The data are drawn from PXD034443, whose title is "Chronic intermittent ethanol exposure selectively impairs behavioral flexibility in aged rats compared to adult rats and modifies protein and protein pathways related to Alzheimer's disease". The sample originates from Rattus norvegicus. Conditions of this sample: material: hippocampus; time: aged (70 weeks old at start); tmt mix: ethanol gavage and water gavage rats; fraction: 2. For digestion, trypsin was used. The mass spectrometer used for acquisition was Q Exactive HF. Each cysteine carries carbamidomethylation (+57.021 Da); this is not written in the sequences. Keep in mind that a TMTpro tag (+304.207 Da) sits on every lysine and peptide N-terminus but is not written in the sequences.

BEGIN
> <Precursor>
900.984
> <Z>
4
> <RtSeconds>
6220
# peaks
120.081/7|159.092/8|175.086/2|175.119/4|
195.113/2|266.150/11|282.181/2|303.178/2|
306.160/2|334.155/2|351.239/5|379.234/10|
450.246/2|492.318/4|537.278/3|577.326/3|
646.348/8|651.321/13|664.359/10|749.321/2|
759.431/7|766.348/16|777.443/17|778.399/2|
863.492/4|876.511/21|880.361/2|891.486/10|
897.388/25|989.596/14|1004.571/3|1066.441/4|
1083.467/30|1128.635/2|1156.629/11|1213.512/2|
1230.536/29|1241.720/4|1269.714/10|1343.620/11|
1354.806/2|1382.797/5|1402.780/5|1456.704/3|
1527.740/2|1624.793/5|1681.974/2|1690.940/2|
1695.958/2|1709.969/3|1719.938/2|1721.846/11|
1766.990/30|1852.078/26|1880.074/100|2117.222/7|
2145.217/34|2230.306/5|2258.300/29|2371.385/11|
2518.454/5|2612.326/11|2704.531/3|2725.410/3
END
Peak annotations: y1 at 175.119, y2 at 303.178, y3 at 450.246, y4 at 537.278, y5 at 651.321, y6 at 766.348, y7 at 897.388, y8 at 1083.467, y9 at 1230.536, y10 at 1343.620, y11 at 1456.704, y12 at 1527.740, y13 at 1624.793, y14 at 1721.846, y22 at 2612.326, y23 at 2725.410, b3 at 577.326, b4 at 664.359, b5 at 777.443, b6 at 876.511, b7 at 989.596, b10 at 1402.780, b13 at 1709.969, b14 at 1766.990, b15 at 1880.074, b18 at 2145.217, b19 at 2258.300, b20 at 2371.385, b21 at 2518.454, b22 at 2704.531, y6-NH3 at 749.321, y7-NH3 at 880.361, y8-NH3 at 1066.441, y9-NH3 at 1213.512, b4-H2O at 646.348, b5-H2O at 759.431, a13 at 1681.974, a15 at 1852.078, a18 at 2117.222, a19 at 2230.306, PP internal at 195.113, PPA internal at 266.150, PAI internal at 282.181, FW-CO internal at 306.160, FW internal at 334.155, LPPA internal at 379.234, PPAII internal at 492.318, immonium F at 120.081, immonium W at 159.092
Assignment: SGQSLVLPCRPPIGLPPAIIFWMDNSFQR (0.99)
Modified residues: only the fixed ones
Elemental formula: C159[13C]7H259N41[15N]2O42S2
Bond coverage: 22 of 28
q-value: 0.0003
Order taken from the database: S1-Q3, P8-R10, P11-I13